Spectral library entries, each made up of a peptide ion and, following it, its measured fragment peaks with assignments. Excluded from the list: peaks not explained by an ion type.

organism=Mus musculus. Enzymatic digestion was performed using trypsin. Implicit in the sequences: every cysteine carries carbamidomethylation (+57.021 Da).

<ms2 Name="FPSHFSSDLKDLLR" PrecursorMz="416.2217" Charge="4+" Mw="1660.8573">
<mz_values>120.081 157.097 158.092 175.120 185.093 201.123 207.089 225.098 229.119 257.140 271.177 285.134 288.203 304.141 322.149 372.167 401.287 480.281 516.314 644.406 757.495 1193.630</mz_values>
<intensity_values>100 3 4 20 2 5 3 9 4 3 3 4 4 5 3 3 12 6 26 8 4 4</intensity_values>
<ion>"immonium F" "internal PS-28" "y(1)-17" "y(1)" "internal PS" "internal DL-28" "internal SH-18" "internal SH" "internal DL" "internal HF-28" "y(2)-17" "internal HF" "y(2)" "internal PSH-18" "internal PSH" "internal SHF" "y(3)" "y(8)^2+" "y(4)" "y(5)" "y(6)" "y(10)"</ion>
</ms2>
Confidence: almost certain, 99%